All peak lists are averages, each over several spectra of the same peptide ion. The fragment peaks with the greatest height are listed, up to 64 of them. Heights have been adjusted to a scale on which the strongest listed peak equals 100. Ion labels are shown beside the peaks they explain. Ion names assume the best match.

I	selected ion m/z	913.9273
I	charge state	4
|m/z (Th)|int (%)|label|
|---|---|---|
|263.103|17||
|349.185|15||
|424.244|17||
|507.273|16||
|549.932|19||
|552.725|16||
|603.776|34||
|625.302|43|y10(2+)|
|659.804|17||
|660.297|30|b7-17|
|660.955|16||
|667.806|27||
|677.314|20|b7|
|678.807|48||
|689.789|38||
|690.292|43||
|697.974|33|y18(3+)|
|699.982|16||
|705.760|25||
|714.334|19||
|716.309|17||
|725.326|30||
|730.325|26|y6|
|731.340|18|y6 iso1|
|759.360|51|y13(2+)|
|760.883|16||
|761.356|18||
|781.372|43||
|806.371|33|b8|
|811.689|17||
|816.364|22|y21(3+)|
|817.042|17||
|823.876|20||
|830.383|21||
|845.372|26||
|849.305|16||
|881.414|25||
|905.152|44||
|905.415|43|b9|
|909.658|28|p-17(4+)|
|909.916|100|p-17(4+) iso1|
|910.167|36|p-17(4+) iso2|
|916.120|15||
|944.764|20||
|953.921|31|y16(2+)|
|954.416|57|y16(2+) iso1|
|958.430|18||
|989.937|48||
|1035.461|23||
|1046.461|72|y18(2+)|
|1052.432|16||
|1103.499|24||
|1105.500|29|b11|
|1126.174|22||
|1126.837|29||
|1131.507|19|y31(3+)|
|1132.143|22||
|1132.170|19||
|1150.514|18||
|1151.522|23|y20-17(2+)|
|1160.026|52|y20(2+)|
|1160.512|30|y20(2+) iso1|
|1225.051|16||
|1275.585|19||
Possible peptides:
1) FLSGGQSEVEATQNLNAM(ox)NQGPNPWHVSFSYAR (90%)
Modified residues: oxidation on M18
Molecular formula: C159H234N46O52S
Explained intensity: 44%
Bonds covered: 12 of 32
Order taken from the database: F1-L2, S3-S7, E10-A11, N14-L15, N16-A17, M18-Q20, G21-N23, P24-V27, S28-R33

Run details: This sample is of Zea mays origin. Precursors were fragmented using CID.